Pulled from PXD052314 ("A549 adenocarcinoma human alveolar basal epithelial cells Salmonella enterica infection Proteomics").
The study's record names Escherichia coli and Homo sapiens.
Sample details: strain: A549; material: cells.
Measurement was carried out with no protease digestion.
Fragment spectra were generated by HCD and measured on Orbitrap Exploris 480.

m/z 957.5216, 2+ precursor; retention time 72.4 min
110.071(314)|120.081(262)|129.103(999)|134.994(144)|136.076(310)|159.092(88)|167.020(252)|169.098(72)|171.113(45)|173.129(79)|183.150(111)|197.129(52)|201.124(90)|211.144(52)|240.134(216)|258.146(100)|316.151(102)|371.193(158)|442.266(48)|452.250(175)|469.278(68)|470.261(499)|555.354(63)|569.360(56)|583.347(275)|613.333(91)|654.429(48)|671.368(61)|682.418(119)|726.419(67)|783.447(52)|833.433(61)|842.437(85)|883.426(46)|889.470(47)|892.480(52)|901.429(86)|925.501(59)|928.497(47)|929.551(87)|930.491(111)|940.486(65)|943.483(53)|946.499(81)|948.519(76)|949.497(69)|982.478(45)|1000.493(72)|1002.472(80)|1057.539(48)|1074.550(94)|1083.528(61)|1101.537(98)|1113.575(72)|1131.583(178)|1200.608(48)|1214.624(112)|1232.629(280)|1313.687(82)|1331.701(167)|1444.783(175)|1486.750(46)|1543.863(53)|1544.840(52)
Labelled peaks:
ion	m/z
imm. H	110.071
imm. Y	136.076
internal IG	171.113
internal VT-CO	173.129
internal VT	201.124
internal EK-H2O	240.134
internal EK	258.146
b3	371.193
a4	442.266
b4-H2O	452.250
y4	469.278
b4	470.261
a5	555.354
b5	583.347
y6	613.333
b14-NH3^2+	671.368
b6	682.418
y7	726.419
b17-H2O^2+	833.433
b17^2+	842.437
y8	889.470
y18-NH3^2+	892.480
y9-H2O	928.497
y9	946.499
precursor-H2O^2+	948.519
y11	1074.550
y12-H2O	1113.575
y12	1131.583
y13-H2O	1214.624
y13	1232.629
y14-H2O	1313.687
y14	1331.701
y15	1444.783
y16	1543.863
What it could be: {"(+42.01)-AEKVLVTGGAGYIGSHTVL": 0.99}
Modifications: acetylation on the N-terminus
Chemical formula: C86H140N22O27
Intensity explained: 57%
Bonds covered: 12 of 18
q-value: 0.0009
From protein: UDP-glucose 4-epimerase (GALE, Q14376)
Species: Homo sapiens